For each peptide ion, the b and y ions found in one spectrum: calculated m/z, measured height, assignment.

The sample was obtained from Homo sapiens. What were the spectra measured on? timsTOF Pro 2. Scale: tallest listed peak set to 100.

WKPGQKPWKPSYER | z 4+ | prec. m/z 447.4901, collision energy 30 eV
304.162 ... 22 y2 / 363.208 ... 27 b6++ / 411.735 ... 27 b7++ / 412.234 ... 38 b3 / 467.225 ... 40 y3 /
531.772 ... 26 y8++ / 554.257 ... 35 y4 / 595.819 ... 18 y9++ / 597.314 ... 8 b5 / 651.310 ... 100 y5 /
688.359 ... 7 y11++ / 779.405 ... 48 y6 / 822.462 ... 13 b7 / 965.484 ... 15 y7 / 1062.537 ... 5 y8

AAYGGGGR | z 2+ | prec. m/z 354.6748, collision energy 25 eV
346.183 ... 24 y4 / 363.166 ... 6 b4 / 403.205 ... 100 y5 / 566.268 ... 22 y6 / 637.305 ... 4 y7

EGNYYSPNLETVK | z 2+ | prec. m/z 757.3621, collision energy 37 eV
301.114 ... 20 b3 / 464.178 ... 41 b4 / 476.271 ... 59 y4 / 589.356 ... 68 y5 / 714.273 ... 100 b6 /
800.451 ... 74 y7 / 887.483 ... 95 y8 / 1050.547 ... 36 y9

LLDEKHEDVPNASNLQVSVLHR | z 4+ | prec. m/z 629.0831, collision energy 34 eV
476.290 ... 42 y8++ / 524.330 ... 25 y4 / 611.362 ... 100 y5 / 612.346 ... 47 y11++ / 669.368 ... 53 y12++ /
710.431 ... 31 y6 / 717.894 ... 84 y13++ / 724.854 ... 48 b13++ / 781.876 ... 59 b14++ / 838.418 ... 19 b15++ /
838.489 ... 38 y7 / 1065.616 ... 36 y9 / 1079.537 ... 42 b9

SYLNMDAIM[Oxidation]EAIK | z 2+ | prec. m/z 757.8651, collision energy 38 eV
251.103 ... 61 b2 / 260.197 ... 31 y2 / 331.234 ... 24 y3 / 364.187 ... 43 b3 / 460.277 ... 34 y4 /
478.230 ... 75 b4 / 607.312 ... 97 y5 / 609.270 ... 23 b5 / 720.396 ... 33 y6 / 724.297 ... 31 b6 /
791.433 ... 57 y7 / 795.334 ... 19 b7 / 906.460 ... 100 y8 / 908.418 ... 4 b8 / 1037.501 ... 35 y9 /
1151.543 ... 46 y10 / 1184.496 ... 1 b10 / 1255.533 ... 13 b11 / 1264.628 ... 14 y11 / 1368.617 ... 12 b12

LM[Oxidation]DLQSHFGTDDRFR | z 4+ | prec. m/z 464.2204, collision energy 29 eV
297.161 ... 80 y4++ / 376.154 ... 61 b3 / 405.199 ... 45 y6++ / 421.197 ... 5 b7++ / 433.709 ... 89 y7++ /
478.288 ... 50 y3 / 507.244 ... 100 y8++ / 523.242 ... 74 b9++ / 575.773 ... 91 y9++ / 593.315 ... 68 y4 /
619.289 ... 88 y10++ / 683.318 ... 57 y11++ / 708.342 ... 53 y5 / 739.860 ... 61 y12++ / 797.374 ... 81 y13++ /
866.411 ... 36 y7 / 1013.480 ... 12 y8

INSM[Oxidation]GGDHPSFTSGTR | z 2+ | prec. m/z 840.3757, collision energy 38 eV
315.166 ... 39 b3 / 691.272 ... 67 b7 / 755.368 ... 40 y7 / 852.421 ... 53 y8 / 989.480 ... 100 y9 /
1218.550 ... 34 y12

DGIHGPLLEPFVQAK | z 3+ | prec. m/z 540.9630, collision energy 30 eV
345.203 ... 100 y6++ / 346.208 ... 90 y3 / 423.199 ... 78 b4 / 445.277 ... 67 y4 / 480.220 ... 99 b5 /
577.273 ... 64 b6 / 588.806 ... 96 b11++ / 592.345 ... 90 y5 / 689.398 ... 51 y6 / 690.357 ... 67 b7 /
803.441 ... 89 b8 / 818.441 ... 40 y7 / 932.484 ... 54 b9

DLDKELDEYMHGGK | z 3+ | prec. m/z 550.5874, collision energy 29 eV
261.156 ... 54 y3 / 346.663 ... 41 y6++ / 398.215 ... 53 y4 / 472.240 ... 30 b4 / 529.255 ... 53 y5 /
589.761 ... 41 y10++ / 601.283 ... 100 b5 / 653.808 ... 42 y11++ / 692.318 ... 57 y6 / 711.322 ... 52 y12++ /
714.367 ... 29 b6 / 821.361 ... 34 y7 / 829.394 ... 5 b7 / 936.388 ... 18 y8 / 958.436 ... 35 b8 /
1049.472 ... 29 y9 / 1252.540 ... 38 b10

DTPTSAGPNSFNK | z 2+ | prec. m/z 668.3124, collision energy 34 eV
217.082 ... 54 b2 / 261.156 ... 62 y2 / 314.135 ... 100 b3 / 408.224 ... 50 y3 / 415.182 ... 33 b4 /
495.256 ... 29 y4 / 573.251 ... 44 b6 / 630.273 ... 35 b7 / 706.352 ... 95 y6 / 763.373 ... 89 y7 /
834.410 ... 27 y8 / 921.442 ... 30 y9 / 928.401 ... 31 b10 / 1022.490 ... 36 y10 / 1075.469 ... 42 b11 /
1119.543 ... 37 y11